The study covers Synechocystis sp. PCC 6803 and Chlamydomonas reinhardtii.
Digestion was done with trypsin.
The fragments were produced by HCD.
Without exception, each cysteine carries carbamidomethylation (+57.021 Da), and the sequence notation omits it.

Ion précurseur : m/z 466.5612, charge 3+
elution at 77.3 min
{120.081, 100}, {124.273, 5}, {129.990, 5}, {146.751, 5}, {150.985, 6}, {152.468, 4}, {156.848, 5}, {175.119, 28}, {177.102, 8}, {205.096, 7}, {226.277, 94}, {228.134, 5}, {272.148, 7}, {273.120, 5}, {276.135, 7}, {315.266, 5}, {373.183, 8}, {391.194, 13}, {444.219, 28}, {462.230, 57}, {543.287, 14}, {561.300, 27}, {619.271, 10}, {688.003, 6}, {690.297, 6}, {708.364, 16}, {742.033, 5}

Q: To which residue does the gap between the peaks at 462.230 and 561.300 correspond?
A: The residue matching the gap of 99.070 is valine (V), residue mass 99.068.

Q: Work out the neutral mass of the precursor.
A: 1396.662 Da, from (m/z − 1.00728) × 3.

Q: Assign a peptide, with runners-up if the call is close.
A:
- FGAVEDAFVATDR - high

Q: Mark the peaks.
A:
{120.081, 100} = imm(F), {124.273, 5} = none, {129.990, 5} = none, {146.751, 5} = none, {150.985, 6} = none, {152.468, 4} = none, {156.848, 5} = none, {175.119, 28} = y1, {177.102, 8} = a2, {205.096, 7} = b2, {226.277, 94} = none, {228.134, 5} = int(GAV), {272.148, 7} = y5-H2O^2, {273.120, 5} = y2-NH3, {276.135, 7} = b3, {315.266, 5} = none, {373.183, 8} = y3-H2O, {391.194, 13} = y3, {444.219, 28} = y4-H2O, {462.230, 57} = y4, {543.287, 14} = y5-H2O, {561.300, 27} = y5, {619.271, 10} = b6, {688.003, 6} = none, {690.297, 6} = none, {708.364, 16} = y6, {742.033, 5} = none

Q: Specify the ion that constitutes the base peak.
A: It is imm(F) at m/z 120.081: the immonium ion of phenylalanine.

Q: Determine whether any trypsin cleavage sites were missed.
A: No.

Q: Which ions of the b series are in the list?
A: b2, b3 and b6.

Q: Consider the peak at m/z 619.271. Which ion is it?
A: Identity of m/z 619.271: b6 - the first 6 residues (FGAVED), charge 1+.